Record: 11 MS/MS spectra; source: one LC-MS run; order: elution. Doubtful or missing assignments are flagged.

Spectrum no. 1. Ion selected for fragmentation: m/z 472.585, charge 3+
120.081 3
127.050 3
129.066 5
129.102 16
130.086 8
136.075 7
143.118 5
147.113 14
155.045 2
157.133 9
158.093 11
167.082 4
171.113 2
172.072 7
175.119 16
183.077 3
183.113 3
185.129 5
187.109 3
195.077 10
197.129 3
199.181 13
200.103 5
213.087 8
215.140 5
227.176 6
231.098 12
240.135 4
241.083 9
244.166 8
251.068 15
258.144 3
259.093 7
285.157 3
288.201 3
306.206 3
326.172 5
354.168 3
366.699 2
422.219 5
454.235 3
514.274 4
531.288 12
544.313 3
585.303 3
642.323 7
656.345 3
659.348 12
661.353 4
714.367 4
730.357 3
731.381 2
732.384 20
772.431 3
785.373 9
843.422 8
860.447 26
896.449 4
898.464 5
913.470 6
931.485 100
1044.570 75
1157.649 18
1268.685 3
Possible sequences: {"EEILAQAK[Methyl]ENEK": "medium", "EEILAQAKE[Methyl]NEK": "very low"}
Too few site-determining ions to place the modification firmly.
Peak annotations for the leading candidate:
120.081 3 unknown
127.050 3 unknown
129.066 5 unknown
129.102 16 y1-H2O
130.086 8 y1-NH3
136.075 7 unknown
143.118 5 unknown
147.113 14 y1
155.045 2 unknown
157.133 9 LA-CO internal
158.093 11 unknown
167.082 4 unknown
171.113 2 unknown
172.072 7 unknown
175.119 16 unknown
183.077 3 unknown
183.113 3 unknown
185.129 5 LA internal
187.109 3 unknown
195.077 10 unknown
197.129 3 unknown
199.181 13 IL-CO internal
200.103 5 AQ internal
213.087 8 unknown
215.140 5 unknown
227.176 6 IL internal
231.098 12 a2
240.135 4 unknown
241.083 9 b2-H2O
244.166 8 unknown
251.068 15 unknown
258.144 3 y2-H2O
259.093 7 b2
285.157 3 unknown
288.201 3 unknown
306.206 3 unknown
326.172 5 unknown
354.168 3 b3-H2O
366.699 2 y6++
422.219 5 y7-NH3++
454.235 3 unknown
514.274 4 y9-NH3++
531.288 12 unknown
544.313 3 unknown
585.303 3 unknown
642.323 7 unknown
656.345 3 unknown
659.348 12 unknown
661.353 4 y5
714.367 4 unknown
730.357 3 unknown
731.381 2 unknown
732.384 20 y6
772.431 3 unknown
785.373 9 unknown
843.422 8 y7-NH3
860.447 26 y7
896.449 4 unknown
898.464 5 unknown
913.470 6 y8-H2O
931.485 100 y8
1044.570 75 y9
1157.649 18 y10
1268.685 3 y11-H2O

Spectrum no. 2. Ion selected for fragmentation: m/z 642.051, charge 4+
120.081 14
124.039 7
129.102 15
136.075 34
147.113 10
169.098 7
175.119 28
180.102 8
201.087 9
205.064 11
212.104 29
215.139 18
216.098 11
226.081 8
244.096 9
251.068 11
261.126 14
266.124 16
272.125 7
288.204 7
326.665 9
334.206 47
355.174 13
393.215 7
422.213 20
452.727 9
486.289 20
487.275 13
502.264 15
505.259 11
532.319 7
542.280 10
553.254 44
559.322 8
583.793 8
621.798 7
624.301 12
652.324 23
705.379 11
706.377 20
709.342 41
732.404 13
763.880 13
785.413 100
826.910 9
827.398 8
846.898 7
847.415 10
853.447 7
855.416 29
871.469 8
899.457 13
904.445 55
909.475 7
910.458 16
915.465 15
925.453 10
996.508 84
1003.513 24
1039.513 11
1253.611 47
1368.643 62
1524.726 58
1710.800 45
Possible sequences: {"HQGVMVGM[Oxidation]GQKDSYVGDEAQSK[Acetyl]R": "very low", "HQGVMVGM[Oxidation]GQK[Acetyl]DSYVGDEAQSKR": "very low"}
Too few site-determining ions to place the modification firmly.
Peak annotations for the leading candidate:
120.081 14 unknown
124.039 7 unknown
129.102 15 unknown
136.075 34 imm Y
147.113 10 unknown
169.098 7 unknown
175.119 28 y1
180.102 8 unknown
201.087 9 unknown
205.064 11 unknown
212.104 29 unknown
215.139 18 unknown
216.098 11 unknown
226.081 8 unknown
244.096 9 unknown
251.068 11 unknown
261.126 14 unknown
266.124 16 b2
272.125 7 VGD internal
288.204 7 unknown
326.665 9 b6++
334.206 47 unknown
355.174 13 b7++
393.215 7 unknown
422.213 20 b4
452.727 9 unknown
486.289 20 unknown
487.275 13 unknown
502.264 15 unknown
505.259 11 unknown
532.319 7 unknown
542.280 10 unknown
553.254 44 b5
559.322 8 unknown
583.793 8 unknown
621.798 7 unknown
624.301 12 unknown
652.324 23 b6
705.379 11 unknown
706.377 20 unknown
709.342 41 b7
732.404 13 unknown
763.880 13 unknown
785.413 100 unknown
826.910 9 unknown
827.398 8 unknown
846.898 7 y15-NH3++
847.415 10 unknown
853.447 7 unknown
855.416 29 y15++
871.469 8 unknown
899.457 13 unknown
904.445 55 unknown
909.475 7 unknown
910.458 16 unknown
915.465 15 unknown
925.453 10 unknown
996.508 84 unknown
1003.513 24 unknown
1039.513 11 unknown
1253.611 47 unknown
1368.643 62 unknown
1524.726 58 y13
1710.800 45 unknown

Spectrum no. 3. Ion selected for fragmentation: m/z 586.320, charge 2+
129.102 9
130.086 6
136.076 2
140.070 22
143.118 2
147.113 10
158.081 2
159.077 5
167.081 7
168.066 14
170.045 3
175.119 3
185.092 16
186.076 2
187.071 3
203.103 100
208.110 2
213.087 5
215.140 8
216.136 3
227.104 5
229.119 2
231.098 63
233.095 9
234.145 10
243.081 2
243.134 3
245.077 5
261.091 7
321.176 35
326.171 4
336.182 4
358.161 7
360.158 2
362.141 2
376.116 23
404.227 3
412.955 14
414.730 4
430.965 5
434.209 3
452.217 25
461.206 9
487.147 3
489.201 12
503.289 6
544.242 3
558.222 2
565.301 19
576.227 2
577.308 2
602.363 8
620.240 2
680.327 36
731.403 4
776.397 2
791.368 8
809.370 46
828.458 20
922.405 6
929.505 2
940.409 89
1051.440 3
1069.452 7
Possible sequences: {"ELTPQ[Deamidated]VVSAAR": "fairly high"}
Formula: C50H86N14O18
Peak annotations:
129.102 9 unknown
130.086 6 unknown
136.076 2 unknown
140.070 22 unknown
143.118 2 unknown
147.113 10 unknown
158.081 2 unknown
159.077 5 unknown
167.081 7 unknown
168.066 14 unknown
170.045 3 unknown
175.119 3 y1
185.092 16 unknown
186.076 2 unknown
187.071 3 unknown
203.103 100 unknown
208.110 2 unknown
213.087 5 unknown
215.140 8 a2
216.136 3 unknown
227.104 5 unknown
229.119 2 unknown
231.098 63 unknown
233.095 9 unknown
234.145 10 unknown
243.081 2 unknown
243.134 3 b2
245.077 5 unknown
261.091 7 unknown
321.176 35 unknown
326.171 4 b3-H2O
336.182 4 unknown
358.161 7 unknown
360.158 2 unknown
362.141 2 unknown
376.116 23 unknown
404.227 3 y4
412.955 14 unknown
414.730 4 y8++
430.965 5 unknown
434.209 3 unknown
452.217 25 unknown
461.206 9 unknown
487.147 3 unknown
489.201 12 unknown
503.289 6 y5
544.242 3 unknown
558.222 2 unknown
565.301 19 unknown
576.227 2 unknown
577.308 2 unknown
602.363 8 y6
620.240 2 unknown
680.327 36 unknown
731.403 4 y7
776.397 2 unknown
791.368 8 unknown
809.370 46 unknown
828.458 20 y8
922.405 6 unknown
929.505 2 y9
940.409 89 unknown
1051.440 3 unknown
1069.452 7 unknown

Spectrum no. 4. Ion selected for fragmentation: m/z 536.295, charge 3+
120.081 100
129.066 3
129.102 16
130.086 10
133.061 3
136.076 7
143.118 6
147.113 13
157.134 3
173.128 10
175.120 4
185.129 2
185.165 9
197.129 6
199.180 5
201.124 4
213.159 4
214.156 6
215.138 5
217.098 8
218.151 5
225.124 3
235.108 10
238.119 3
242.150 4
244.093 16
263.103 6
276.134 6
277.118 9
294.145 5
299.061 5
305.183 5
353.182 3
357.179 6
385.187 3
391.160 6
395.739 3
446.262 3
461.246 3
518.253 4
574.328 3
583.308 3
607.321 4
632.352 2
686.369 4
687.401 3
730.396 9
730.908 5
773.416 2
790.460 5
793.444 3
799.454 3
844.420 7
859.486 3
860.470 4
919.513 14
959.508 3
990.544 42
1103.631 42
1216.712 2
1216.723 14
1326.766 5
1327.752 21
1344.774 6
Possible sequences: {"FDQLLAEEK[Methyl]TISAK": "medium", "FDQLLAEE[Methyl]KTISAK": "very low"}
Too few site-determining ions to place the modification firmly.
Peak annotations for the leading candidate:
120.081 100 imm F
129.066 3 unknown
129.102 16 y1-H2O
130.086 10 y1-NH3
133.061 3 unknown
136.076 7 unknown
143.118 6 unknown
147.113 13 y1
157.134 3 LA-CO internal
173.128 10 unknown
175.120 4 unknown
185.129 2 LA internal
185.165 9 unknown
197.129 6 TI-H2O internal
199.180 5 unknown
201.124 4 y2-NH3
213.159 4 unknown
214.156 6 QL-CO internal
215.138 5 TI internal
217.098 8 unknown
218.151 5 y2
225.124 3 unknown
235.108 10 a2
238.119 3 unknown
242.150 4 QL internal
244.093 16 DQ internal
263.103 6 b2
276.134 6 unknown
277.118 9 unknown
294.145 5 unknown
299.061 5 unknown
305.183 5 y3
353.182 3 unknown
357.179 6 DQL internal
385.187 3 unknown
391.160 6 b3
395.739 3 y7++
446.262 3 unknown
461.246 3 unknown
518.253 4 unknown
574.328 3 unknown
583.308 3 unknown
607.321 4 unknown
632.352 2 unknown
686.369 4 b12-H2O++
687.401 3 unknown
730.396 9 y13++
730.908 5 unknown
773.416 2 unknown
790.460 5 y7
793.444 3 unknown
799.454 3 unknown
844.420 7 unknown
859.486 3 unknown
860.470 4 unknown
919.513 14 y8
959.508 3 unknown
990.544 42 y9
1103.631 42 y10
1216.712 2 y11
1216.723 14 unknown
1326.766 5 y12-H2O
1327.752 21 y12-NH3
1344.774 6 y12

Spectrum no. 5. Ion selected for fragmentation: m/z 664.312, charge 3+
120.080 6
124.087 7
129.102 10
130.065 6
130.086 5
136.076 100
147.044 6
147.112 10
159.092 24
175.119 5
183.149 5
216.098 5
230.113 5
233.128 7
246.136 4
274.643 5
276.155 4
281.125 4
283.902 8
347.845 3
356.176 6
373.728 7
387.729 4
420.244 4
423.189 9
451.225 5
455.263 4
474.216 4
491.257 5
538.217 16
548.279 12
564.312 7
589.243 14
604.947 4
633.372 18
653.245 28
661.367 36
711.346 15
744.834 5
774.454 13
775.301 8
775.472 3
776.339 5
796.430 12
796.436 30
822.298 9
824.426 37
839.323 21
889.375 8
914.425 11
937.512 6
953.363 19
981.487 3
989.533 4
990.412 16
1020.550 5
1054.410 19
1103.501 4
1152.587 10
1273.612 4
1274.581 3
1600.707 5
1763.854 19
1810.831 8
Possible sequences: {"YPIE[Methyl]HGIITNWDDM[Oxidation]EK": "medium"}
Peak annotations:
120.080 6 unknown
124.087 7 unknown
129.102 10 y1-H2O
130.065 6 unknown
130.086 5 y1-NH3
136.076 100 imm Y
147.044 6 unknown
147.112 10 y1
159.092 24 imm W
175.119 5 unknown
183.149 5 unknown
216.098 5 TN internal
230.113 5 unknown
233.128 7 a2
246.136 4 unknown
274.643 5 unknown
276.155 4 y2
281.125 4 E[Methyl]H internal
283.902 8 unknown
347.845 3 unknown
356.176 6 b6++
373.728 7 unknown
387.729 4 unknown
420.244 4 unknown
423.189 9 y3
451.225 5 IE[Methyl]HG internal
455.263 4 unknown
474.216 4 y4-CH4SO
491.257 5 PIE[Methyl]H internal
538.217 16 y4
548.279 12 PIE[Methyl]HG internal
564.312 7 unknown
589.243 14 y5-CH4SO
604.947 4 unknown
633.372 18 unknown
653.245 28 y5
661.367 36 PIE[Methyl]HGI internal
711.346 15 b6
744.834 5 unknown
774.454 13 unknown
775.301 8 unknown
775.472 3 unknown
776.339 5 unknown
796.430 12 unknown
796.436 30 a7
822.298 9 y6-NH3
824.426 37 b7
839.323 21 y6
889.375 8 unknown
914.425 11 y15++
937.512 6 b8
953.363 19 y7
981.487 3 unknown
989.533 4 unknown
990.412 16 y8-CH4SO
1020.550 5 b9-H2O
1054.410 19 y8
1103.501 4 y9-CH4SO
1152.587 10 unknown
1273.612 4 unknown
1274.581 3 unknown
1600.707 5 y13-NH3
1763.854 19 y15-CH4SO
1810.831 8 y15-NH3

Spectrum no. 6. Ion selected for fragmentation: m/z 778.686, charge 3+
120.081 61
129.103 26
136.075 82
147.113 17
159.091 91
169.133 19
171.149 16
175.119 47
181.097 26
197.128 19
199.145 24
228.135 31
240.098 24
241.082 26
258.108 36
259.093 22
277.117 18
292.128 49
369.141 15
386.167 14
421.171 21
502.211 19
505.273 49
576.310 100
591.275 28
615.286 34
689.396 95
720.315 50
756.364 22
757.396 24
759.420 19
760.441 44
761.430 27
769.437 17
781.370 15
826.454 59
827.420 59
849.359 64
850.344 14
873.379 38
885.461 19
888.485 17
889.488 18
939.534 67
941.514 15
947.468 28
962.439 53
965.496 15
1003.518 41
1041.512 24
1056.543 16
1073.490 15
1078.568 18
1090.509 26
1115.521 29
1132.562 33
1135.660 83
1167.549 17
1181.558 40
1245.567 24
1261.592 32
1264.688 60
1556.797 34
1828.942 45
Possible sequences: {"MQQNIQ[Deamidated]ELEEQLEEEESAR": "fairly high"}
Formula: C94H152N26O41S
Peak annotations:
120.081 61 unknown
129.103 26 unknown
136.075 82 unknown
147.113 17 unknown
159.091 91 unknown
169.133 19 unknown
171.149 16 unknown
175.119 47 y1
181.097 26 unknown
197.128 19 unknown
199.145 24 unknown
228.135 31 unknown
240.098 24 unknown
241.082 26 unknown
258.108 36 unknown
259.093 22 unknown
277.117 18 unknown
292.128 49 unknown
369.141 15 unknown
386.167 14 unknown
421.171 21 unknown
502.211 19 b4
505.273 49 unknown
576.310 100 unknown
591.275 28 y5
615.286 34 b5
689.396 95 unknown
720.315 50 y6
756.364 22 unknown
757.396 24 unknown
759.420 19 unknown
760.441 44 unknown
761.430 27 unknown
769.437 17 unknown
781.370 15 unknown
826.454 59 unknown
827.420 59 unknown
849.359 64 y7
850.344 14 unknown
873.379 38 b7
885.461 19 unknown
888.485 17 unknown
889.488 18 unknown
939.534 67 unknown
941.514 15 unknown
947.468 28 unknown
962.439 53 y8
965.496 15 unknown
1003.518 41 unknown
1041.512 24 unknown
1056.543 16 unknown
1073.490 15 y9-NH3
1078.568 18 unknown
1090.509 26 y9
1115.521 29 b9
1132.562 33 unknown
1135.660 83 unknown
1167.549 17 unknown
1181.558 40 unknown
1245.567 24 unknown
1261.592 32 unknown
1264.688 60 unknown
1556.797 34 unknown
1828.942 45 unknown

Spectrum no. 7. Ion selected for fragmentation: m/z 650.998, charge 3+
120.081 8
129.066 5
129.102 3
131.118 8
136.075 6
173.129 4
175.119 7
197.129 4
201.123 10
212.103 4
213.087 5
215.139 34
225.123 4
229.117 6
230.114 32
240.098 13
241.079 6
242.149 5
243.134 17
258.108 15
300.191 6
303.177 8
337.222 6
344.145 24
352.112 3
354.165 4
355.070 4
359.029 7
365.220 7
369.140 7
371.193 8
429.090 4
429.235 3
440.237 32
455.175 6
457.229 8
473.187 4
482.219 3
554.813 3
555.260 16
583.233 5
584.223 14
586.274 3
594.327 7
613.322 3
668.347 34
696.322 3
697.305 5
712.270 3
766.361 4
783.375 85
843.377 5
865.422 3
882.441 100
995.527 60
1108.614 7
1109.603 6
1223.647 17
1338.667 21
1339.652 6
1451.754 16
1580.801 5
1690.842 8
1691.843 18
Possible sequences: {"LQ[Deamidated]QELDDLLVDLDHQR": "low", "LQQ[Deamidated]ELDDLLVDLDHQR": "very low"}
Too few site-determining ions to place the modification firmly.
Peak annotations for the leading candidate:
120.081 8 unknown
129.066 5 unknown
129.102 3 unknown
131.118 8 unknown
136.075 6 unknown
173.129 4 unknown
175.119 7 y1
197.129 4 unknown
201.123 10 LD-CO internal
212.103 4 unknown
213.087 5 unknown
215.139 34 a2
225.123 4 b2-H2O
229.117 6 LD internal
230.114 32 Q[Deamidated]Q-CO internal
240.098 13 unknown
241.079 6 unknown
242.149 5 unknown
243.134 17 b2
258.108 15 Q[Deamidated]Q internal
300.191 6 unknown
303.177 8 y2
337.222 6 unknown
344.145 24 LDD internal
352.112 3 unknown
354.165 4 b3-NH3
355.070 4 unknown
359.029 7 unknown
365.220 7 unknown
369.140 7 unknown
371.193 8 b3
429.090 4 unknown
429.235 3 unknown
440.237 32 y3
455.175 6 unknown
457.229 8 LDDL internal
473.187 4 ELDD internal
482.219 3 b4-H2O
554.813 3 y9++
555.260 16 y4
583.233 5 unknown
584.223 14 unknown
586.274 3 unknown
594.327 7 unknown
613.322 3 b5
668.347 34 y5
696.322 3 unknown
697.305 5 unknown
712.270 3 unknown
766.361 4 y6-NH3
783.375 85 y6
843.377 5 b7
865.422 3 y7-NH3
882.441 100 y7
995.527 60 y8
1108.614 7 y9
1109.603 6 unknown
1223.647 17 y10
1338.667 21 y11
1339.652 6 unknown
1451.754 16 y12
1580.801 5 y13
1690.842 8 y14-H2O
1691.843 18 y14-NH3

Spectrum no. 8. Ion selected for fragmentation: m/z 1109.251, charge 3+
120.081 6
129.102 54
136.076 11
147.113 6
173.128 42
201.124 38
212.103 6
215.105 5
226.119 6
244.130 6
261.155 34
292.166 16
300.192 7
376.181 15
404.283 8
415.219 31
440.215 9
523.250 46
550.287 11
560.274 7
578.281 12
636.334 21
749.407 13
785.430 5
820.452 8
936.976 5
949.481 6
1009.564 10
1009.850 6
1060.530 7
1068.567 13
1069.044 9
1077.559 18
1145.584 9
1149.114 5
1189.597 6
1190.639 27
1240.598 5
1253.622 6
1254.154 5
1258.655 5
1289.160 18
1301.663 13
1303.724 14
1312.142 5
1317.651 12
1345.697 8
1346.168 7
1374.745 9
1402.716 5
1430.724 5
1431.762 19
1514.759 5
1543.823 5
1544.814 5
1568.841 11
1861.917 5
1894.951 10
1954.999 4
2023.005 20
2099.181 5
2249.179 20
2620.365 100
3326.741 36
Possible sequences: {"SIVDYKPNLDLLEQ[Deamidated]QHQLIQEALIFDNK": "low", "SIVDYKPNLDLLEQQ[Deamidated]HQLIQEALIFDNK": "very low"}
Too few site-determining ions to place the modification firmly.
Peak annotations for the leading candidate:
120.081 6 imm F
129.102 54 y1-H2O
136.076 11 imm Y
147.113 6 y1
173.128 42 a2
201.124 38 b2
212.103 6 PN internal
215.105 5 unknown
226.119 6 unknown
244.130 6 y2-NH3
261.155 34 y2
292.166 16 YK internal
300.192 7 b3
376.181 15 y3
404.283 8 unknown
415.219 31 b4
440.215 9 PNLD internal
523.250 46 y4
550.287 11 a5
560.274 7 b5-H2O
578.281 12 b5
636.334 21 y5
749.407 13 y6
785.430 5 b7-H2O
820.452 8 y7
936.976 5 unknown
949.481 6 y8
1009.564 10 unknown
1009.850 6 unknown
1060.530 7 y9-NH3
1068.567 13 b18++
1069.044 9 unknown
1077.559 18 y9
1145.584 9 b10
1149.114 5 unknown
1189.597 6 unknown
1190.639 27 y10
1240.598 5 unknown
1253.622 6 b21++
1254.154 5 unknown
1258.655 5 b11
1289.160 18 b22++
1301.663 13 y22-H2O++
1303.724 14 y11
1312.142 5 unknown
1317.651 12 unknown
1345.697 8 b23++
1346.168 7 unknown
1374.745 9 y23++
1402.716 5 unknown
1430.724 5 unknown
1431.762 19 y12
1514.759 5 unknown
1543.823 5 unknown
1544.814 5 unknown
1568.841 11 y13
1861.917 5 unknown
1894.951 10 b16
1954.999 4 y16
2023.005 20 b17
2099.181 5 unknown
2249.179 20 b19
2620.365 100 y22
3326.741 36 unknown

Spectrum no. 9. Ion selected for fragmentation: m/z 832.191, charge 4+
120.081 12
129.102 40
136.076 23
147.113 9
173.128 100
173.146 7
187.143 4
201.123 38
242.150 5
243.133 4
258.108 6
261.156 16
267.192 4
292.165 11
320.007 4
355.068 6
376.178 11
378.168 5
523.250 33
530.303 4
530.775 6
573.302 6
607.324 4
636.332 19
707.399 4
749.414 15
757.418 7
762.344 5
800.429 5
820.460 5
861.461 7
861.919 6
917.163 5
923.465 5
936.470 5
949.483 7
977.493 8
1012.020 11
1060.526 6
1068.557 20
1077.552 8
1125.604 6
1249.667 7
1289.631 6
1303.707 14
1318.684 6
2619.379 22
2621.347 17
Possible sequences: {"SIVNYKPKIDQLEGDH[Carbamidomethyl]QLIQEALIFDNK": "very low", "SIVNYKPK[Carbamidomethyl]IDQLEGDHQLIQEALIFDNK": "very low", "SIVNYK[Carbamidomethyl]PKIDQLEGDHQLIQEALIFDNK": "very low"}
Too few site-determining ions to place the modification firmly.
Peak annotations for the leading candidate:
120.081 12 imm F
129.102 40 y1-H2O
136.076 23 imm Y
147.113 9 y1
173.128 100 a2
173.146 7 unknown
187.143 4 unknown
201.123 38 b2
242.150 5 QL internal
243.133 4 LE internal
258.108 6 QE internal
261.156 16 y2
267.192 4 unknown
292.165 11 YK internal
320.007 4 unknown
355.068 6 unknown
376.178 11 y3
378.168 5 unknown
523.250 33 y4
530.303 4 unknown
530.775 6 y9-NH3++
573.302 6 unknown
607.324 4 unknown
636.332 19 y5
707.399 4 y12-H2O++
749.414 15 y6
757.418 7 unknown
762.344 5 unknown
800.429 5 unknown
820.460 5 y7
861.461 7 unknown
861.919 6 unknown
917.163 5 y23+++
923.465 5 unknown
936.470 5 unknown
949.483 7 y8
977.493 8 unknown
1012.020 11 b17++
1060.526 6 y9-NH3
1068.557 20 b18++
1077.552 8 y9
1125.604 6 unknown
1249.667 7 unknown
1289.631 6 unknown
1303.707 14 y11
1318.684 6 unknown
2619.379 22 unknown
2621.347 17 y22

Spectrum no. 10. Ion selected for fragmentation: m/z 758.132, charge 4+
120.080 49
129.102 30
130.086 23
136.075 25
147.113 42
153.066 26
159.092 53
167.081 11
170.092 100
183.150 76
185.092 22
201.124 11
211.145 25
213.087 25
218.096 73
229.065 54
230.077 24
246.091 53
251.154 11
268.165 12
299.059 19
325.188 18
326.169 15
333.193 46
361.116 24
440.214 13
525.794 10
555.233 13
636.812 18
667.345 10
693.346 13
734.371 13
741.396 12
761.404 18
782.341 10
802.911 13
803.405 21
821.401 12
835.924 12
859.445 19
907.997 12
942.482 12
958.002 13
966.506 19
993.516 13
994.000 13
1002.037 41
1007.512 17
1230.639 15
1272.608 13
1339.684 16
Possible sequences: {"NMDPLNDNIATLLHQSSDK[Methyl]FVSELWK": "very low"}
Peak annotations:
120.080 49 imm F
129.102 30 y1-H2O
130.086 23 y1-NH3
136.075 25 unknown
147.113 42 y1
153.066 26 unknown
159.092 53 imm W
167.081 11 unknown
170.092 100 unknown
183.150 76 PL-CO internal
185.092 22 DP-CO internal
201.124 11 unknown
211.145 25 PL internal
213.087 25 DP internal
218.096 73 a2
229.065 54 b2-NH3
230.077 24 ND internal
246.091 53 b2
251.154 11 unknown
268.165 12 unknown
299.059 19 unknown
325.188 18 PLN internal
326.169 15 DPL internal
333.193 46 y2
361.116 24 b3
440.214 13 DPLN internal
525.794 10 y8++
555.233 13 unknown
636.812 18 unknown
667.345 10 unknown
693.346 13 unknown
734.371 13 y12++
741.396 12 unknown
761.404 18 y6
782.341 10 unknown
802.911 13 y13++
803.405 21 y13++ isotope
821.401 12 unknown
835.924 12 unknown
859.445 19 y14++
907.997 12 unknown
942.482 12 unknown
958.002 13 y16-NH3++
966.506 19 y16++
993.516 13 y17-NH3++
994.000 13 unknown
1002.037 41 y17++
1007.512 17 unknown
1230.639 15 unknown
1272.608 13 unknown
1339.684 16 y11

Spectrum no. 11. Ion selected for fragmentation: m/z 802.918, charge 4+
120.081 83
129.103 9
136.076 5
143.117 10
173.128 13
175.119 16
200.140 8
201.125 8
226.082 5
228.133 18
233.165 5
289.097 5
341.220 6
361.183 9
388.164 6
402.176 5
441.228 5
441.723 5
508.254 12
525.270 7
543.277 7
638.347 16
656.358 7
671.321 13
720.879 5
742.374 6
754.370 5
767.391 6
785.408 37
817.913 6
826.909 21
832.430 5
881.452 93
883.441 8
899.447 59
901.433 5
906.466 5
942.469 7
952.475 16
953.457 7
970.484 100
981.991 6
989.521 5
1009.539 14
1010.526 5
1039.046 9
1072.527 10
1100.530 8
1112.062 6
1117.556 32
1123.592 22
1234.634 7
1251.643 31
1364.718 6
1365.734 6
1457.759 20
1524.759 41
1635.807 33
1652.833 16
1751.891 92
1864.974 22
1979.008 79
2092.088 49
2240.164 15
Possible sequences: {"EVK[Methyl]GDLENAFLNLVQC[Carbamidomethyl]IQNKPLYFADR": "low", "E[Methyl]VKGDLENAFLNLVQC[Carbamidomethyl]IQNKPLYFADR": "very low", "EVKGD[Methyl]LENAFLNLVQC[Carbamidomethyl]IQNKPLYFADR": "very low"}
Too few site-determining ions to place the modification firmly.
Peak annotations for the leading candidate:
120.081 83 imm F
129.103 9 unknown
136.076 5 imm Y
143.117 10 unknown
173.128 13 unknown
175.119 16 y1
200.140 8 K[Methyl]G internal
201.125 8 a2
226.082 5 unknown
228.133 18 LN internal
233.165 5 unknown
289.097 5 QC[Carbamidomethyl] internal
341.220 6 LNL internal
361.183 9 y3
388.164 6 VQC[Carbamidomethyl] internal
402.176 5 unknown
441.228 5 y7++
441.723 5 b8-NH3++
508.254 12 y4
525.270 7 b5-H2O
543.277 7 b5
638.347 16 b6-H2O
656.358 7 b6
671.321 13 y5
720.879 5 b13-NH3++
742.374 6 unknown
754.370 5 y12-NH3++
767.391 6 b7-H2O
785.408 37 b7
817.913 6 y13-H2O++
826.909 21 y13++
832.430 5 unknown
881.452 93 y7
883.441 8 unknown
899.447 59 b8
901.433 5 unknown
906.466 5 unknown
942.469 7 unknown
952.475 16 b9-H2O
953.457 7 b9-NH3
970.484 100 b9
981.991 6 unknown
989.521 5 unknown
1009.539 14 y8
1010.526 5 unknown
1039.046 9 unknown
1072.527 10 unknown
1100.530 8 b10-NH3
1112.062 6 unknown
1117.556 32 b10
1123.592 22 y9
1234.634 7 y10-NH3
1251.643 31 y10
1364.718 6 y11
1365.734 6 unknown
1457.759 20 b13
1524.759 41 y12
1635.807 33 y13-NH3
1652.833 16 y13
1751.891 92 y14
1864.974 22 y15
1979.008 79 y16
2092.088 49 y17
2240.164 15 unknown

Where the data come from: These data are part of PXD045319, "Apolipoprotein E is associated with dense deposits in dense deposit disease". The sample was sourced from Homo sapiens. FFPE kidney sections; glomeruli laser-microdissected, heat-extracted in Tris/zwittergent, reduced (TCEP), alkylated, trypsin/LysC digested; nanoLC C18 80-min gradient, DDA on Orbitrap Exploris 480 or Q Exactive HF. Recorded for this sample: material: laser-microdissected glomeruli (FFPE kidney biopsy). Digestion enzyme: trypsin.